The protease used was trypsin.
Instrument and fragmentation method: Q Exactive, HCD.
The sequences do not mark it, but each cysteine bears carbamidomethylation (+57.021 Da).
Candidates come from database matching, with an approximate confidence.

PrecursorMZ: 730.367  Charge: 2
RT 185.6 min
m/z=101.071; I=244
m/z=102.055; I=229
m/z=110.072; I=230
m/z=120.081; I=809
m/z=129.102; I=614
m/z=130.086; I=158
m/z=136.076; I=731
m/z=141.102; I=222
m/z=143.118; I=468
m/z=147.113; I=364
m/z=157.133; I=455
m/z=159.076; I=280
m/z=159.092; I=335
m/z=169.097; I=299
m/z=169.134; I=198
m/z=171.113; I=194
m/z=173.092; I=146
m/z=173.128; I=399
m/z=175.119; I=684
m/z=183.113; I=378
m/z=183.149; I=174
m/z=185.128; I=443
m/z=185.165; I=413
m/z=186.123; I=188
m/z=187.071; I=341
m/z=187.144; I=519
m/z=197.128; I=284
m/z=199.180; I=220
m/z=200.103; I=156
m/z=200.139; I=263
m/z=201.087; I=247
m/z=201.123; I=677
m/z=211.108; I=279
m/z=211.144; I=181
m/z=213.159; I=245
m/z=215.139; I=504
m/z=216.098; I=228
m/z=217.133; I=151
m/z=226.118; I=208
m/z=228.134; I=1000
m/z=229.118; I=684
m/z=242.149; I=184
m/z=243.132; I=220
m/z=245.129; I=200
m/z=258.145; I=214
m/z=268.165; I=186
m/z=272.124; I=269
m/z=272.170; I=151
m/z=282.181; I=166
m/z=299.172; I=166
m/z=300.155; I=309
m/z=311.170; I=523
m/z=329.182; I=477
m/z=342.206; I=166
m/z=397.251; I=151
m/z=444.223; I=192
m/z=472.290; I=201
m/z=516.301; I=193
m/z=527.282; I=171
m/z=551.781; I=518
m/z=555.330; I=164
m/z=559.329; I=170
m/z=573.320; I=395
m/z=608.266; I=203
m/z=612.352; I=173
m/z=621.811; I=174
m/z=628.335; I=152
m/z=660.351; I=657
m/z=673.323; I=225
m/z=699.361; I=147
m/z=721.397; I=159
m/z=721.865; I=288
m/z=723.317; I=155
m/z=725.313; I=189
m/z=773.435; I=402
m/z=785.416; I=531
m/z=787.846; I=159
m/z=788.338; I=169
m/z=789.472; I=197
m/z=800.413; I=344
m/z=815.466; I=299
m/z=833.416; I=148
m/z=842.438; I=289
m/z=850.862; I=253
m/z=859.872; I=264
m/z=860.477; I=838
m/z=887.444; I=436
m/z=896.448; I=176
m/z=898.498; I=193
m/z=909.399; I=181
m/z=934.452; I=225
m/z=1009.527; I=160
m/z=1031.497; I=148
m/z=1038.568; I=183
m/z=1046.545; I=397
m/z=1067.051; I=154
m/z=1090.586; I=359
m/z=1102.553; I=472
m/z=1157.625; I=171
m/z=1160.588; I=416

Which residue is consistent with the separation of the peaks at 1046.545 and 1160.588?
Between the peaks lies a gap of 114.043, matching asparagine (N), for which the residue mass is 114.043.

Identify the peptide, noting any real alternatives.
DAINWSLSGPMLR
Reliability: high, 99%

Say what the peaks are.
{"y1 +R": 175.12, "y4 +PML": 516.30, "y5 +G": 573.32, "y6 +S": 660.35, "y7 +L": 773.44, "y9 +WS": 1046.55, "y10 +N": 1160.59, "b2 +DA": 187.07, "b3 +I": 300.16, "y11-H2O²⁺": 628.34, "a2": 159.08, "precursor-NH3²⁺": 721.87, "imm. W": 159.09}

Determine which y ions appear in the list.
y1, y4, y5, y6, y7, y9 and y10.

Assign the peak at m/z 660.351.
That's y6 at m/z 660.351, in other words the last 6 residues (SGPMLR), charge 1+.

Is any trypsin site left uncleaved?
There are none.